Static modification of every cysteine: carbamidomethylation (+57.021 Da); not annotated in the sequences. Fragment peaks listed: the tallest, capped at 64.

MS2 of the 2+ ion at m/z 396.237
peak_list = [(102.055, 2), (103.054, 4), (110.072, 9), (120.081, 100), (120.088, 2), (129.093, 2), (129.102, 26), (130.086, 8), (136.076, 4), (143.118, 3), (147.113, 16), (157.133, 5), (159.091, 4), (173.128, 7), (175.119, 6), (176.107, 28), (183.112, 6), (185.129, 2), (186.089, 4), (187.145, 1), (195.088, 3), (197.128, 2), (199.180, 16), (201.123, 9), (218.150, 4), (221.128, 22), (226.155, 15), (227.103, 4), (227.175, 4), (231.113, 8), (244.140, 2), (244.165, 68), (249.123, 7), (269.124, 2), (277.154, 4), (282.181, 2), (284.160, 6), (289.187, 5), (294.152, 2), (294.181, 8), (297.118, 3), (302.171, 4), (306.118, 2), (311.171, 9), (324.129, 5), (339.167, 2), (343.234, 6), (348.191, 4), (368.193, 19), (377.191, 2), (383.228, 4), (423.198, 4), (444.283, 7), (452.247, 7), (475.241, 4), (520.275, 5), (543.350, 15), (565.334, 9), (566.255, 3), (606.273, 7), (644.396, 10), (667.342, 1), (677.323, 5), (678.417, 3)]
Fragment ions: 147.113 y1 +K; 244.165 y2 +P; 343.234 y3 +V; 444.283 y4 +T; 543.350 y5 +V; 644.396 y6 +T; 249.123 b2 +FT; 348.191 b3 +V; 129.102 y1-H2O; 130.086 y1-NH3; 226.155 y2-H2O; 231.113 b2-H2O; 221.128 a2; 173.128 internal-TV-CO; 183.112 internal-TV-H2O; 197.128 internal-VP; 201.123 internal-TV; 284.160 internal-TVT-H2O; 302.171 internal-TVT; 120.081 imm(F)
Candidate: FTVTVPK
Conf.: 99%
Chemical formula: C38H62N8O10
Calculated monoisotopic mass: 790.4589 Da
Share of listed intensity explained: 60%
Backbone bonds with an ion: 6 of 6
Precursor neutral mass: 790.459 Da
Cleavage: one end was not made by the enzyme

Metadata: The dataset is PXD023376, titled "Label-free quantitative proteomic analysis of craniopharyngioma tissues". Taxon: Homo sapiens. Experimental condition: material: tumor tissue; clinical group: papillary craniopharyngioma. The proteins underwent trypsin digestion. Recorded with HCD fragmentation (instrument: Q Exactive Plus).